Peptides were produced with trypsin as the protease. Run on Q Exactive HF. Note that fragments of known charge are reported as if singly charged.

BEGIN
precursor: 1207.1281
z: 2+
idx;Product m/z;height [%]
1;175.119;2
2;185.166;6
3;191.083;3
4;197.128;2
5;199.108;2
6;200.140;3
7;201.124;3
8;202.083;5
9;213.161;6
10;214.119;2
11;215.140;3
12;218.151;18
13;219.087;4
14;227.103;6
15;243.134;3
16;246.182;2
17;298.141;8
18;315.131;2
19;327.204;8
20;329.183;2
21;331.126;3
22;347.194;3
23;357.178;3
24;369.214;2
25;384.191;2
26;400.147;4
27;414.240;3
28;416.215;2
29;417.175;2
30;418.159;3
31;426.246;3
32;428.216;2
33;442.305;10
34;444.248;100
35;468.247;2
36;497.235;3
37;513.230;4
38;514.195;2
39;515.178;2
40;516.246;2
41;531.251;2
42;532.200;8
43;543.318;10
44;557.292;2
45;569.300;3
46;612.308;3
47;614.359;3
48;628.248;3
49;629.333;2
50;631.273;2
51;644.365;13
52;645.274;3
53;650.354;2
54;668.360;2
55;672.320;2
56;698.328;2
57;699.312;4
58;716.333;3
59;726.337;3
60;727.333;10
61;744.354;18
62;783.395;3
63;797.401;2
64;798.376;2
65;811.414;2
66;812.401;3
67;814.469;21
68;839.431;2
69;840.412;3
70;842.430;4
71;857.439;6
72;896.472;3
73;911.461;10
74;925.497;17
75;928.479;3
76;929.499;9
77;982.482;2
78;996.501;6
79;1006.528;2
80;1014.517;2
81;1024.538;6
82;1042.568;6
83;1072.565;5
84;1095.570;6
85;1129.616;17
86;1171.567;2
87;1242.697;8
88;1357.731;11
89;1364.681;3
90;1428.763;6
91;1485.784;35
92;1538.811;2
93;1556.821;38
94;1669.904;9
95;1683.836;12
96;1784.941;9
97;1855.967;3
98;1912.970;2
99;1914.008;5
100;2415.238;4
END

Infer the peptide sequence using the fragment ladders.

The precursor has m/z 1207.1281 and charge 2+, which gives a neutral mass of 2412.242 Da.

Series: y; read from: C-terminus; start: water plus a proton (19.018):
y2 218.151: +199.133 = a gap that may be A + K (this step gives no order)
y3 347.194: +129.043 = E
y4 444.248: +97.054 = P
y5 543.318: +99.070 = V
y6 644.365: +101.047 = T
y8 814.469: +170.104 = a gap that may be A + V, or G + L/I (this step gives no order)
y9 929.499: +115.030 = D
y11 1129.616: +200.117 = a gap that may be L/I + S, or T + V (this step gives no order)
y12 1242.697: +113.081 = L/I
y13 1357.731: +115.034 = D
y14 1428.763: +71.032 = A
y15 1485.784: +57.021 = G
y16 1556.821: +71.037 = A
y17 1669.904: +113.083 = L/I
y18 1784.941: +115.037 = D
y19 1855.967: +71.026 = A
Remainder from the last y ion to MH+: 557.28 = unidentified residues

b ladder, read from the N-terminal end, beginning with a proton (1.007):
b2 213.161: +212.154 = a gap that may be L/I + V (this step gives no order)
b3 327.204: +114.043 = N
b4 414.240: +87.036 = S
b? 629.333: +215.093 = a gap that may be N + T, or Q + S (this step gives no order)
b? 744.354: +115.021 = D
b? 857.439: +113.085 = L/I
b? 928.479: +71.040 = A
b? 1171.567: +243.088 = a gap that may be D + Q, or E + N, or G + W (this step gives no order)

Given the precursor mass, the b ion at 414.240 and the y ion at 1855.967 break bonds that are 144.05 apart: a gap that may be G + S (this step gives no order)

So far the sequence reads [gap 212.154]NS[gap 144.05]ADLAGADL[gap 200.117]D[gap 170.104]TVPE[gap 199.133], with masses in place of the unread parts. L is written for L/I.

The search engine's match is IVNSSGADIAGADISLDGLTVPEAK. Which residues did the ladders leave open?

- IV: calculated 212.152, observed 212.154
- SG: calculated 144.053, observed 144.05
- SL: calculated 200.116, observed 200.117
- GL: calculated 170.106, observed 170.104
- AK: calculated 199.132, observed 199.133
The peptide's calculated mass is 2412.238 Da.

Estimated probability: 0.99
Fragment assignments: 218.151 is y(2); 347.194 is y(3); 444.248 is y(4); 543.318 is y(5); 644.365 is y(6); 814.469 is y(8); 929.499 is y(9); 1129.616 is y(11); 1242.697 is y(12); 1357.731 is y(13); 1428.763 is y(14); 1485.784 is y(15); 1556.821 is y(16); 1669.904 is y(17); 1784.941 is y(18); 1855.967 is y(19); 213.161 is b(2); 327.204 is b(3); 414.240 is b(4); 629.333 is b(7); 744.354 is b(8); 857.439 is b(9); 928.479 is b(10); 1171.567 is b(13); 200.140 is y(2)-H2O; 201.124 is y(2)-NH3; 329.183 is y(3)-H2O; 1538.811 is y(16)-H2O; 612.308 is b(7)-NH3; 726.337 is b(8)-H2O; 727.333 is b(8)-NH3; 839.431 is b(9)-H2O; 840.412 is b(9)-NH3; 185.166 is a(2); 197.128 is internal VP; 199.108 is internal PE-CO; 202.083 is internal NS; 214.119 is internal VN; 215.140 is internal LT; 227.103 is internal PE; 298.141 is internal PEA; 315.131 is internal AGAD; 331.126 is internal SGAD; 357.178 is internal GADI